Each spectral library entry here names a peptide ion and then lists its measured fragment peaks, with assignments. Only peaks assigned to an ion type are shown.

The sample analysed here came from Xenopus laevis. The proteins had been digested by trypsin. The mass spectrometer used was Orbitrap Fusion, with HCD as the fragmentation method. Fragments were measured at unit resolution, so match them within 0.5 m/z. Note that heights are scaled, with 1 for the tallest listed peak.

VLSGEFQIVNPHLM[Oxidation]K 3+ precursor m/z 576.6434
185.1,1.000(a2) 129.1,0.692(y1-H2O) 213.2,0.332(b2)
276.1,0.327(y2-H2O) 147.1,0.316(y1) 641.2,0.304(y5)
967.4,0.275(y8) 854.3,0.258(y7) 677.3,0.246(y11-H2O(2+))
544.1,0.239(y4) 478.1,0.202(b9-H2O(2+)) 755.3,0.165(y6)
Match probability: 0.99

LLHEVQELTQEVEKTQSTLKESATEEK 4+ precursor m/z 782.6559
726.4,1.000(y13(2+)) 778.3,0.456(prec-H2O(4+)) 129.1,0.433(y1-H2O)
855.1,0.273(y15(2+)) 849.3,0.261(b7) 1033.4,0.258(y18(2+))
1083.9,0.241(y19(2+)) 199.2,0.191(a2) 962.5,0.186(b8)
969.3,0.172(y17(2+)) 258.1,0.152(y2-H2O) 364.2,0.142(b3)
1104.3,0.142(b19(2+)) 850.4,0.136(b7 M+1) 803.6,0.131(y21(3+))
664.1,0.130(y6) 147.1,0.128(y1) 425.4,0.124(b7(2+))
276.2,0.101(y2)
Match probability: 0.99